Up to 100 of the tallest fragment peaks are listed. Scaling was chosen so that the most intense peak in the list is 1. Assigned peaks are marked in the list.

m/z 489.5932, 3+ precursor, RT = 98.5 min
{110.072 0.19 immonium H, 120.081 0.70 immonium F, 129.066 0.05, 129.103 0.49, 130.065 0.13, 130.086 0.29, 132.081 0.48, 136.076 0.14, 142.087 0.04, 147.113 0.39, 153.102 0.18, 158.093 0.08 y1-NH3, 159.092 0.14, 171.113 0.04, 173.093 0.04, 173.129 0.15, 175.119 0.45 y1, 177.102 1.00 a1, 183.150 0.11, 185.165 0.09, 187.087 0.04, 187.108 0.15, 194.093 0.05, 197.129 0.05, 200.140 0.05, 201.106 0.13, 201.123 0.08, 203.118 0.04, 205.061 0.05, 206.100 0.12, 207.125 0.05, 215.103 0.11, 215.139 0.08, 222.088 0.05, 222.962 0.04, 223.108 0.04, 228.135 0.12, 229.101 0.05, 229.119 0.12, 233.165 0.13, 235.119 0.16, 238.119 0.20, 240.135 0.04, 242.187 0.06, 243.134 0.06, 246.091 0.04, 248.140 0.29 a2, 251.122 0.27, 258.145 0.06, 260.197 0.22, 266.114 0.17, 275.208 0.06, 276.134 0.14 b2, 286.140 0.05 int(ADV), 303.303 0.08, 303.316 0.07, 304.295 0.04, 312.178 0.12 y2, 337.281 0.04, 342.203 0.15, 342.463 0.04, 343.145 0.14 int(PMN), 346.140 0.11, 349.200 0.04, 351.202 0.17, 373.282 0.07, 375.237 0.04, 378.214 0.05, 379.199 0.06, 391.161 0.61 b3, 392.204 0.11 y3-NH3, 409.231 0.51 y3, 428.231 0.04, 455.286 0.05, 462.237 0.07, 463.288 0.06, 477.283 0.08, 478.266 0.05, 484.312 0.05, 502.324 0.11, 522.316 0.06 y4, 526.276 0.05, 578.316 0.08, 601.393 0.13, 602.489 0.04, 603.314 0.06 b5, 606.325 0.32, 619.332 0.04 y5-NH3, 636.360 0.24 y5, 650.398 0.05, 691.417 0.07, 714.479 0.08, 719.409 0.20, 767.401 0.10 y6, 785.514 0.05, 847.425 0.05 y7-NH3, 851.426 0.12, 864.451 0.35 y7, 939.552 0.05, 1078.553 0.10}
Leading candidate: [Carbamidomethyl]-FADVIPMNLPHR 0.70

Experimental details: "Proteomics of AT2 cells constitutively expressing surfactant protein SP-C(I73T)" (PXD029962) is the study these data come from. Sample from Mus musculus. Experimental condition: strain: C57BL/6J; material: isolated lung alveolar type 2 cells; genotype: wild type (WT/CreERT). Digestion protease: trypsin. Acquisition details: instrument Q Exactive HF, fragmentation HCD.